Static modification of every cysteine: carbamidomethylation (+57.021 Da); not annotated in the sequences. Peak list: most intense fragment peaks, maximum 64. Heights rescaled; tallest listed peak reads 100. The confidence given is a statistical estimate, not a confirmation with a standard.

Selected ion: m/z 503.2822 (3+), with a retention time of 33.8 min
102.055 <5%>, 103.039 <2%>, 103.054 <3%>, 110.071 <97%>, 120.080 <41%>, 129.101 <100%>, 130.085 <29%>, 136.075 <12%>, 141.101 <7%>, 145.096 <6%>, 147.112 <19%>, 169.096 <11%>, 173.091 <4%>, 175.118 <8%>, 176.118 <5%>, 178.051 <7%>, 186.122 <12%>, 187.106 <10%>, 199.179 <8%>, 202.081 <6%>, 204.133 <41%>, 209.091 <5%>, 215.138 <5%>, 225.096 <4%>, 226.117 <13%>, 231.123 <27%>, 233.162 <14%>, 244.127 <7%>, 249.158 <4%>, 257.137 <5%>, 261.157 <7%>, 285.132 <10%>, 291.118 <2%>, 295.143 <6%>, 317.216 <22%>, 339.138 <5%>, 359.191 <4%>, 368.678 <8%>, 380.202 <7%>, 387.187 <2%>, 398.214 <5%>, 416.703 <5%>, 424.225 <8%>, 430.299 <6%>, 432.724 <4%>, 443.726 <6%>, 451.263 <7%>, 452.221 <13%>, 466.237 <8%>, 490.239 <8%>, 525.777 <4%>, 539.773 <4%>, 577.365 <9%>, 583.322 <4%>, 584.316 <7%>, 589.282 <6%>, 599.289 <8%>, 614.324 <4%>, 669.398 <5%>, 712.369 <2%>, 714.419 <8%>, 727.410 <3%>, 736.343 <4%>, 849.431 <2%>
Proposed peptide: VDKHSNLHFIIGK
Confidence: very strong
Theoretical neutral mass: 1506.8307 Da; Precursor error: -3.9 ppm; Share of listed intensity explained: 66%; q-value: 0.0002; Protein's organism: Streptomyces coelicolor; Order not shown by the fragments: V1-K3, H4-L7
Matched peaks: 147.112 [y1 +K], 204.133 [y2 +G], 317.216 [y3 +I], 430.299 [y4 +I], 577.365 [y5 +F], 714.419 [y6 +H], 583.322 [y10++], 466.237 [b8++], 539.773 [b9++ +F], 129.101 [y1-H2O], 130.085 [y1-NH3], 186.122 [y2-H2O], 187.106 [a2], 202.081 [int SN], 225.096 [int HS], 233.162 [int FI-CO], 244.127 [int DK], 257.137 [int HF-CO], 261.157 [int FI], 285.132 [int HF], 339.138 [int HSN], 398.214 [int LHF], 452.221 [int HSNL], 110.071 [immonium H], 120.080 [immonium F]

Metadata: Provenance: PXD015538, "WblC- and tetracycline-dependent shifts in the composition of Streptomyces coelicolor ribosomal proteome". Species sampled: Streptomyces coelicolor A3(2). Recorded for this sample: strain: A3(2); material: 70S ribosome fraction; genotype: wild type; treatment: untreated. Protease used: trypsin. Acquisition: HCD on Q Exactive.